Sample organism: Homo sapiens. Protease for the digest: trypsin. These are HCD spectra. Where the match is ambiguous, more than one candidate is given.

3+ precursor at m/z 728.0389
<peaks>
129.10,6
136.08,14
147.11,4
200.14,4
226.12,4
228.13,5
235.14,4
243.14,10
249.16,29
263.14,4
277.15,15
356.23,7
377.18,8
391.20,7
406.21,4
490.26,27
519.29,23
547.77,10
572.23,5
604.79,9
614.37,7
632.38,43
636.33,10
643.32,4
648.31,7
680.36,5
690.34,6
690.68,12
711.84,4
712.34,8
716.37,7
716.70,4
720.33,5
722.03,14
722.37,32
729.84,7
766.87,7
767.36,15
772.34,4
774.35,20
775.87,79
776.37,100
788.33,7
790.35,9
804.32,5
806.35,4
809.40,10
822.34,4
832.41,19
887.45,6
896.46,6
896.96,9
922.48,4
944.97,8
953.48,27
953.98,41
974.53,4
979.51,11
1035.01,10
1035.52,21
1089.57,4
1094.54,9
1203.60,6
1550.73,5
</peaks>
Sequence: IYNKIPGTSNN[+0.9840]GLEEEFKK
Match confidence: 99%
PTMs: deamidation on N11
Monoisotopic mass: 2181.0954 Da
Error: -0.2 ppm
Intensity explained: 84%
Bond coverage: 13 of 18
Protein match: Receptor-type tyrosine-protein phosphatase alpha (PTPRA, P18433)
Location: 521-539
Organism: Homo sapiens
Precursor neutral mass: 2181.095 Da
Labelled peaks:
y1 147.11
y5 680.36
y6 809.40
y7 922.48
y8 979.51
y8(2+) 490.26
y9 1094.54
y9(2+) 547.77
y10(2+) 604.79
y11(2+) 648.31
y14 1550.73
y14(2+) 775.87
y15(2+) 832.41
y16(2+) 896.46
y17(2+) 953.48
y18(2+) 1035.01
y18(3+) 690.34
b2 277.15
b3 391.20
b4 519.29
b5 632.38
b9 974.53
b11 1203.60
y1-H2O 129.10
y14-H2O(2+) 766.87
y14-NH3(2+) 767.36
y16-H2O(2+) 887.45
y17-NH3(2+) 944.97
b5-H2O 614.37
a2 249.16
precursor-H2O(3+) 722.03
precursor-NH3(3+) 722.37
internal NK 243.14
internal NKI 356.23
internal YNK 406.21
internal PGTSNN[+0.9840] 572.23
imm Y 136.08
y18(3+) iso1 690.68
y14(2+) iso1 776.37
y16(2+) iso1 896.96
y17(2+) iso1 953.98
y18(2+) iso1 1035.52